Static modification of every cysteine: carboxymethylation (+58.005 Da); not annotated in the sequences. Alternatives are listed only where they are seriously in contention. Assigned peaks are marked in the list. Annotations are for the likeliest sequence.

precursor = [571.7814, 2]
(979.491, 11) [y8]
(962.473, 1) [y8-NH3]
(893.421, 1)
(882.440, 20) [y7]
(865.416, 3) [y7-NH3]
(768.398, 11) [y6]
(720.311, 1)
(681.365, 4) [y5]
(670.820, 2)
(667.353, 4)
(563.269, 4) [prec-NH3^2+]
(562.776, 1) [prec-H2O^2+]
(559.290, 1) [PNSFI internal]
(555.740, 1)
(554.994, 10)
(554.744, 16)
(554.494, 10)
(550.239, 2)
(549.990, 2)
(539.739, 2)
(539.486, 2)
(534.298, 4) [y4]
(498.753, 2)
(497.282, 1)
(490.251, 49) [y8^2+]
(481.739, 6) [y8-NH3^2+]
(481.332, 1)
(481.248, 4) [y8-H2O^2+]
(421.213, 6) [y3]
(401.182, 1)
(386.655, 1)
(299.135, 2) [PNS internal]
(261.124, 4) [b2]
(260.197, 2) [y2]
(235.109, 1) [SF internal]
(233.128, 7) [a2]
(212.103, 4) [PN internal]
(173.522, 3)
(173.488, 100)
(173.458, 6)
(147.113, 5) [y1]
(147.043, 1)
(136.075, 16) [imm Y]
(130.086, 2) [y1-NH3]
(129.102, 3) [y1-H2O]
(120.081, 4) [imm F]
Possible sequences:
- YPNSFICLK (confidence 0.99)
PTMs: only the fixed ones
Chemical formula: C53H79N11O15S
Monoisotopic mass: 1141.5478 Da
Precursor error: +0.4 ppm
Backbone bonds with an ion: 8 of 8
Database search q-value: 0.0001
Taxon: Sus scrofa
Order not shown by the fragments: none

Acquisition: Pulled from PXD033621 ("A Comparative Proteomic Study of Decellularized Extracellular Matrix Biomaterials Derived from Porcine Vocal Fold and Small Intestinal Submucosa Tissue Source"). The sample comes from Sus scrofa. Experimental condition: material: small intestinal submucosa; treatment: decellularized (commercial). Enzymatic digestion was performed using trypsin. Spectra were acquired on Orbitrap Fusion.